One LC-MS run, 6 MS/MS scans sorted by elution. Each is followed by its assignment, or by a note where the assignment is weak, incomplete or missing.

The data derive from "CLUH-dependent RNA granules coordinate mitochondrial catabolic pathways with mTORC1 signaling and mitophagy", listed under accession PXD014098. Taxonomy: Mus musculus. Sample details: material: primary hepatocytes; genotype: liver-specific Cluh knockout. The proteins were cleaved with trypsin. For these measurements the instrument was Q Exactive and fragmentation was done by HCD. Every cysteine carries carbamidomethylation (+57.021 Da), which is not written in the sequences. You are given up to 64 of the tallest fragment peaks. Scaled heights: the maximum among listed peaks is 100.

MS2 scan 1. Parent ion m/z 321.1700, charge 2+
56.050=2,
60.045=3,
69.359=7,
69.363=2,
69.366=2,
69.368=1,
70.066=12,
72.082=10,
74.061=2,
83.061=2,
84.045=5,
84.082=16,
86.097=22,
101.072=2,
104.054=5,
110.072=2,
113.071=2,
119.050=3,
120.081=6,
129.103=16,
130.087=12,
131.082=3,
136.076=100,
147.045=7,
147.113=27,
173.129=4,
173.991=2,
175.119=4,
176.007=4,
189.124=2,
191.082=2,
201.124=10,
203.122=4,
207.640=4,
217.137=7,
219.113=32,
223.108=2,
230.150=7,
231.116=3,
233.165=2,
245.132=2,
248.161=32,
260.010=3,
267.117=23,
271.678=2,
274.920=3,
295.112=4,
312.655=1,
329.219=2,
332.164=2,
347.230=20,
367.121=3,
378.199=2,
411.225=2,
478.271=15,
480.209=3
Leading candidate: not identified
Measured neutral mass: 640.325 Da

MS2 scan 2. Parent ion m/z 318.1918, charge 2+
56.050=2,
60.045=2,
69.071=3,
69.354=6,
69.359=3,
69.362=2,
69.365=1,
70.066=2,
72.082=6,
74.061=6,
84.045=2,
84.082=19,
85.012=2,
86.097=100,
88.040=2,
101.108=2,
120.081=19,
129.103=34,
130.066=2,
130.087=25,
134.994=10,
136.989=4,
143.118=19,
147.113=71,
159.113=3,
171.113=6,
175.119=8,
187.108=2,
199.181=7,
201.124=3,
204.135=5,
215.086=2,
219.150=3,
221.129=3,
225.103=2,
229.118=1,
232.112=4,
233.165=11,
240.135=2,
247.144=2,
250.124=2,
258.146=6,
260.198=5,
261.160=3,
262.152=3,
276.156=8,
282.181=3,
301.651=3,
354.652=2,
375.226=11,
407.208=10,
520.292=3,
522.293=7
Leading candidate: unknown
Measured neutral mass: 634.369 Da

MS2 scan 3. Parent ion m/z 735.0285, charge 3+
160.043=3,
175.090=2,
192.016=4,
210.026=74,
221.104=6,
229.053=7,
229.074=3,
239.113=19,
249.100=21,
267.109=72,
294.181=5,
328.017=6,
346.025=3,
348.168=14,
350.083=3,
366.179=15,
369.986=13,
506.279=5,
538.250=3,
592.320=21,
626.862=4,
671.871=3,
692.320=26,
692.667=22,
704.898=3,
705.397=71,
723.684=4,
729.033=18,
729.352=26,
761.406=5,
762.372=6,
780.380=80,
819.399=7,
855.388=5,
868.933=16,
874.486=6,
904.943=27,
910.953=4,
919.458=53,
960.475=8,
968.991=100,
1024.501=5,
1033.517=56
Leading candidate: HEVTVTLQCAGNRRSEMSK
Assignment confidence: 90%
Formula: C88H151N31O31S2
Bond coverage: 5 of 18
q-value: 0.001
From protein: Sulfite oxidase, mitochondrial (Suox, Q8R086)
Position in protein: 257-275
Species: Mus musculus
Measured neutral mass: 2202.064 Da
Stretches of unproven order: T6-K19
Ion assignments: y14²⁺ (819.40), y15²⁺ (868.93), y16²⁺ (919.46), y17²⁺ (968.99), y18²⁺ (1033.52), b2 (267.11), b3 (366.18), y17-NH3²⁺ (960.48), y18-H2O²⁺ (1024.50), b2-H2O (249.10), b3-H2O (348.17), b16-H2O²⁺ (910.95), a2 (239.11), p-H2O³⁺ (729.03), p-NH3³⁺ (729.35)

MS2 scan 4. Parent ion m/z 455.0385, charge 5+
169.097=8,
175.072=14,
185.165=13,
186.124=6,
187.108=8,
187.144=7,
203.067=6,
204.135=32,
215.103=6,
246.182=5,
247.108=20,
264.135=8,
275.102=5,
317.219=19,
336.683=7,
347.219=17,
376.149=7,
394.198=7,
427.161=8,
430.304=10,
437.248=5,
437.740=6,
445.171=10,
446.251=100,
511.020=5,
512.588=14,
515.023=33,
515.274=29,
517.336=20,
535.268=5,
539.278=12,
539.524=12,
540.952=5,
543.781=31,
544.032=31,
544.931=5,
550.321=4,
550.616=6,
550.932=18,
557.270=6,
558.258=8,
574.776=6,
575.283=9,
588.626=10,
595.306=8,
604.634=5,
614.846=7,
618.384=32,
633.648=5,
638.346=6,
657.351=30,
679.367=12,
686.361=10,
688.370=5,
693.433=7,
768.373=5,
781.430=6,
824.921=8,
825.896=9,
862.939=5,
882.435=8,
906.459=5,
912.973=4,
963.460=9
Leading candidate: VDSGYRVHEELRNHGLYVK
Assignment confidence: 90%
Formula: C100H155N31O30
Bond coverage: 7 of 18
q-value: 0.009
From protein: Neutral alpha-glucosidase AB (Ganab, Q8BHN3)
Position in protein: 473-491
Species: Mus musculus
Measured neutral mass: 2270.156 Da
Stretches of unproven order: V1-D2, Y5-H8, L11-Y17, V18-K19
Ion assignments: y2 (246.18), y9²⁺ (550.32), y10²⁺ (614.85), y11²⁺ (679.37), y15³⁺ (638.35), y16³⁺ (657.35), y17³⁺ (686.36), b2 (215.10), a2 (187.11)

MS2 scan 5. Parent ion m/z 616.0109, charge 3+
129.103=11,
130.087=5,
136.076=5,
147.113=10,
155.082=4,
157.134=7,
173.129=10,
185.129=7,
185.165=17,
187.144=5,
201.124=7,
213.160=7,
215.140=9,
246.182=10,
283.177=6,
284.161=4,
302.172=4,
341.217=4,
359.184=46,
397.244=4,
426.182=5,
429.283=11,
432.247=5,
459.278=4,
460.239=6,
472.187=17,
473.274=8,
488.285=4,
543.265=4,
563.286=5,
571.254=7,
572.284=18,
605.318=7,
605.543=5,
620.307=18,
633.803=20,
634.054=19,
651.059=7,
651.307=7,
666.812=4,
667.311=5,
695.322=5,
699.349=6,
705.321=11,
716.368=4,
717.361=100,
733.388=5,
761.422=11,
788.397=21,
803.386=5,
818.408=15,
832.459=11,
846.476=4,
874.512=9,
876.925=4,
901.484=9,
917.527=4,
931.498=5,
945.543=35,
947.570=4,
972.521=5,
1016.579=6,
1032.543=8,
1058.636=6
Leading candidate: LVQKYEIALAPGMGEVK
Assignment confidence: 99%
Formula: C84H140N20O24S
Bond coverage: 12 of 16
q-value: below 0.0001
From protein: Sterol 26-hydroxylase, mitochondrial (Cyp27a1, Q9DBG1)
Position in protein: 496-512
Species: Mus musculus
Measured neutral mass: 1845.011 Da
Stretches of unproven order: L1-V2, K4-E6, G14-E15
Ion assignments: y1 (147.11), y2 (246.18), y4 (432.25), y5 (563.29), y6 (620.31), y7 (717.36), y7²⁺ (359.18), y8 (788.40), y9 (901.48), y10 (972.52), b2 (213.16), b3 (341.22), b6 (761.42), b7 (874.51), b8 (945.54), b8²⁺ (473.27), b9 (1058.64), y1-H2O (129.10), y1-NH3 (130.09), y7-H2O (699.35), a2 (185.17), int(PG) (155.08), int(IA-CO) (157.13), int(IA) (185.13), int(PGMGE) (472.19), int(PGMGEV) (571.25), Y immonium (136.08)

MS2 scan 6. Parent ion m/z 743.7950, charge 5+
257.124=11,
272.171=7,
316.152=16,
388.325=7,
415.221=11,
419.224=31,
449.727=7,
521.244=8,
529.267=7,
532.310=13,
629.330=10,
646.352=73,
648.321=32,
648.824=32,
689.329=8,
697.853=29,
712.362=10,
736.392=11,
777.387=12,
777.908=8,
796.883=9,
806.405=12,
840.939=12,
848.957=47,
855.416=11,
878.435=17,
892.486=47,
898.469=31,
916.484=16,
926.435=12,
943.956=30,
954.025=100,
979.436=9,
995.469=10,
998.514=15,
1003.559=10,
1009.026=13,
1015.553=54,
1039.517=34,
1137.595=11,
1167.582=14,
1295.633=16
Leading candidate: ASSFYRDVLGAQVSEVVPLPEHGVSVVFVNLGNTK
Assignment confidence: 90%
Formula: C168H264N44O51
Bond coverage: 12 of 34
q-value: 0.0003
From protein: Methylmalonyl-CoA epimerase, mitochondrial (Mcee, Q9D1I5)
Position in protein: 63-97
Species: Mus musculus
Measured neutral mass: 3713.939 Da
Stretches of unproven order: A1-V8, G10-A11, S14-V16, P18-L19, P20-V27, F28-V29, G32-K35
Ion assignments: y4 (419.22), y5 (532.31), y6 (646.35), y8 (892.49), y16²⁺ (848.96), y18²⁺ (954.03), y19²⁺ (1003.56), b8 (926.44), b9 (1039.52), b11 (1167.58), b12 (1295.63), b12²⁺ (648.32), b13²⁺ (697.85), b16²⁺ (855.42), y6-NH3 (629.33), b15-H2O²⁺ (796.88), int(GAQ) (257.12), int(VSE) (316.15), int(VSEV) (415.22), b12²⁺ iso1 (648.82)